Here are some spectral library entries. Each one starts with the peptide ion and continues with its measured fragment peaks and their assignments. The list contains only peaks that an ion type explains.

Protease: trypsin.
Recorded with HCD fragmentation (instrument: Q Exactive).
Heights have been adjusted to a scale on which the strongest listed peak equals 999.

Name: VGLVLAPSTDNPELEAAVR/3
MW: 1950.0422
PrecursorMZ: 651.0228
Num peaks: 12
129.103 402 a2
157.097 239 b2
175.119 307 y1
270.182 710 b3
416.261 326 y4
442.746 247 y8^2+
545.304 467 y5
553.369 214 b6
658.395 804 y6
699.844 239 y13^2+
787.433 277 y7
884.485 999 y8
Confidence: 0.99

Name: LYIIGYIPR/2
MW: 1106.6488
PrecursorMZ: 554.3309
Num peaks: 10
136.076 624 Y immonium
199.181 131 int(II-28)
227.178 82 int(II)
249.160 852 a2
255.146 260 y2-17
272.172 161 y2
277.155 839 b2
605.340 999 y5
718.427 822 y6
831.511 699 y7
Confidence: 0.99

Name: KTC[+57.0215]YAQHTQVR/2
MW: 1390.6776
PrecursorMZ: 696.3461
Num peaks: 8
110.072 738 H immonium
175.120 681 y1
581.777 602 y9^2+
640.349 812 y5
839.449 737 y7
1002.512 973 y8
1162.525 999 y9
1263.592 969 y10
Confidence: 0.99